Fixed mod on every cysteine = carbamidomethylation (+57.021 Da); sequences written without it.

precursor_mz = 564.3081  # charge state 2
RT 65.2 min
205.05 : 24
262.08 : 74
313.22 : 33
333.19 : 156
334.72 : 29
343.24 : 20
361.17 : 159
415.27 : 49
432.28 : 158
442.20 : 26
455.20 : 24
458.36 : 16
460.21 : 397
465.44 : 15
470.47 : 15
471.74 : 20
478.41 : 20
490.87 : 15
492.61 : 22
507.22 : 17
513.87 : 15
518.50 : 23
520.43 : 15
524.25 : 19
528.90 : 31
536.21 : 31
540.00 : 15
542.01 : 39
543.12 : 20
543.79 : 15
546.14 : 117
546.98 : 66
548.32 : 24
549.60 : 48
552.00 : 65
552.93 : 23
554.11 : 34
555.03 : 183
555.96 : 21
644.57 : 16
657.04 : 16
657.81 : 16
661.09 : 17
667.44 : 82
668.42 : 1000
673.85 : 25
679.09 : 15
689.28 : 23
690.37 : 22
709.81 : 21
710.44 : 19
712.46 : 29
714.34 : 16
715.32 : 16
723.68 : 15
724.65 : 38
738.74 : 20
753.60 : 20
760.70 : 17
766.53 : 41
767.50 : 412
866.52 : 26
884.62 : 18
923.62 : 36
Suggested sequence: FGGVVPEVASR(+10)
Confidence in the match: 99%
Calculated monoisotopic mass: 1126.6010 Da | Mass error: +0.5 ppm | Bond coverage: 4 of 10 | Source protein: tRNA N6-adenosine threonylcarbamoyltransferase (tsaD, A6QIP6) | Location: 43-53 | Residues the ladder does not order: F1-G2, P6-R11
Fragment ions:
205.05: b2
262.08: b3
333.19: a4
334.72: y6 2+
361.17: b4
432.28: a5
460.21: b5
555.03: p-H2O 2+
668.42: y6
767.50: y7
866.52: y8
923.62: y9

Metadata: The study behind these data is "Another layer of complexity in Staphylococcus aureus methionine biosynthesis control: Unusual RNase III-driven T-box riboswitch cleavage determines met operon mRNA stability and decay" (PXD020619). Species sampled: Staphylococcus aureus subsp. aureus str. Newman. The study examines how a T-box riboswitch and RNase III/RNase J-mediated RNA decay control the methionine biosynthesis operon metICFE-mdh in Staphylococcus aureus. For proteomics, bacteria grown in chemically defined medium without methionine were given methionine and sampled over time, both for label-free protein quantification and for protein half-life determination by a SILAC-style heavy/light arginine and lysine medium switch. Proteins were subjected to digestion with trypsin. The method of fragmentation was CID. Expect fragment mass errors of up to 0.5 m/z.